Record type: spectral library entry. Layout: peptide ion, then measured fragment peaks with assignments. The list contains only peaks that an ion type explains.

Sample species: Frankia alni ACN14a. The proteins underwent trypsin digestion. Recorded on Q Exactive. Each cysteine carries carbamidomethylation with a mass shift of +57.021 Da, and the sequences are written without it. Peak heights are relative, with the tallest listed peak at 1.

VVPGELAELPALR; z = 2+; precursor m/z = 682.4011
1165.659, 0.46 <y11>
1068.605, 0.48 <y10>
1011.586, 0.21 <y9>
882.541, 0.50 <y8>
769.457, 0.96 <y7>
698.420, 0.69 <y6>
680.409, 0.03 <y6-H2O>
632.866, 0.03 <y12^2>
597.285, 0.13 <int PGELAE>
583.332, 0.80 <y11^2>
574.328, 0.11 <y11-H2O^2>
569.379, 0.45 <y5>
468.244, 0.16 <int PGELA>
456.293, 0.58 <y4>
439.266, 0.08 <y4-NH3>
397.208, 0.44 <int PGEL>
314.171, 0.09 <int ELA>
300.156, 0.07 <int GEL>
284.124, 1.00 <int PGE>
282.181, 0.02 <int LPA>
243.133, 0.11 <int EL>
215.139, 0.05 <int EL-CO>
211.144, 0.03 <int LP>
201.086, 0.03 <int AE>
199.144, 0.17 <b2>
197.128, 0.03 <int VP>
187.071, 0.03 <int GE>
185.128, 0.12 <int LA>
183.149, 0.04 <int LP-CO>
175.119, 0.21 <y1>
171.149, 0.47 <a2>
157.133, 0.09 <int LA-CO>
155.081, 0.44 <int PG>
127.087, 0.09 <int PG-CO>
102.055, 0.03 <Imm-E>
Confidence: firm, 99%

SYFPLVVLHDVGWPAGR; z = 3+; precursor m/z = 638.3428
1305.702, 0.05 <y12>
1206.641, 0.14 <y11>
1107.569, 0.23 <y10>
994.486, 0.33 <y9>
857.426, 0.25 <y8>
832.459, 0.09 <y15^2 13C>
831.963, 0.07 <y15^2>
758.428, 0.21 <y14^2>
742.401, 0.23 <y7>
709.899, 0.09 <y13^2>
653.357, 0.12 <y12^2>
643.330, 0.21 <y6>
603.825, 0.07 <y11^2>
586.309, 0.05 <y5>
554.287, 0.05 <y10^2>
505.953, 0.06 <y14^3>
497.746, 0.15 <y9^2>
409.281, 0.13 <int PLVV>
400.230, 0.37 <y4>
383.206, 0.05 <y4-NH3>
310.212, 0.25 <int PLV>
251.103, 0.37 <b2>
245.130, 0.08 <int FP>
223.108, 1.00 <a2>
217.134, 0.09 <int FP-CO>
211.144, 0.26 <int PL>
183.149, 0.15 <int PL-CO>
175.119, 0.17 <y1>
159.092, 0.08 <Imm-W>
136.076, 0.13 <Imm-Y>
Confidence: firm, 99%

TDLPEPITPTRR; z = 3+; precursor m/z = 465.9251
840.502, 0.08 <y7>
823.480, 0.07 <y7-NH3>
666.395, 0.04 <int PITPTR>
647.865, 0.05 <y11^2>
630.375, 0.06 <y5>
613.343, 0.06 <y5-NH3>
590.347, 0.26 <y10^2>
533.804, 1.00 <y9^2>
529.325, 0.08 <y4>
525.294, 0.03 <y9-NH3^2>
485.278, 0.13 <y8^2>
476.276, 0.08 <y8-H2O^2>
420.756, 0.98 <y7^2>
412.245, 0.07 <y7-NH3^2>
411.750, 0.03 <y7-H2O^2>
356.205, 0.13 <y9^3>
330.165, 0.04 <b3>
312.191, 0.03 <int PIT>
302.172, 0.03 <a3>
227.103, 0.19 <int PE>
217.082, 0.48 <b2>
211.144, 0.07 <int LP>
199.108, 0.23 <int TP>
189.087, 0.20 <a2>
183.149, 0.13 <int LP-CO>
175.119, 0.26 <y1>
171.113, 0.06 <int TP-CO>
158.093, 0.03 <y1-NH3>
112.087, 0.02 <Imm-R-NH3>
Confidence: firm, 99%